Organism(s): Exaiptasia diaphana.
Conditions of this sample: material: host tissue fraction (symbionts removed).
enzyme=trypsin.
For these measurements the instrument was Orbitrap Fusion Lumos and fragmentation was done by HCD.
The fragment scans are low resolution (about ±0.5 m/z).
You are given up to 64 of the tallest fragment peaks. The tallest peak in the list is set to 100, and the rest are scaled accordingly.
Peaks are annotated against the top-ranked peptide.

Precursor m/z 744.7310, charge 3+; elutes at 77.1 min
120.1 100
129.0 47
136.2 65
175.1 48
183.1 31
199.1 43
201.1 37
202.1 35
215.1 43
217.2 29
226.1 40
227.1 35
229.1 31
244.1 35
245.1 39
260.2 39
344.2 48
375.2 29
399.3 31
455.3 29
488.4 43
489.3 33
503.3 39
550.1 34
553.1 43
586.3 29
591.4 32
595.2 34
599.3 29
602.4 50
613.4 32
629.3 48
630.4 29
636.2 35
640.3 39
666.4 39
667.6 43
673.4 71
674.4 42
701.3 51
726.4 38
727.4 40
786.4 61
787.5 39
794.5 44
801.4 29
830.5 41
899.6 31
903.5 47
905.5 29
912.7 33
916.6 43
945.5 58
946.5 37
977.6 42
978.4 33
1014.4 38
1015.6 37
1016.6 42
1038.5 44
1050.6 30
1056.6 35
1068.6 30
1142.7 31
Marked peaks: imm(F) at 120.1, y_6 at 673.4, y_7 at 786.4, y_5 at 602.4, b_11(2+) at 667.6, y_4 at 488.4, b_8 at 977.6, y_2 at 260.2, y_7 iso1 at 787.5, b_8 iso1 at 978.4, b_5 at 591.4, y_10 at 1142.7, y_8 at 899.6, y_3 at 375.2
ID: (cam)-SGFIEKEEIQDLLANLDLK
Confidence: 0.65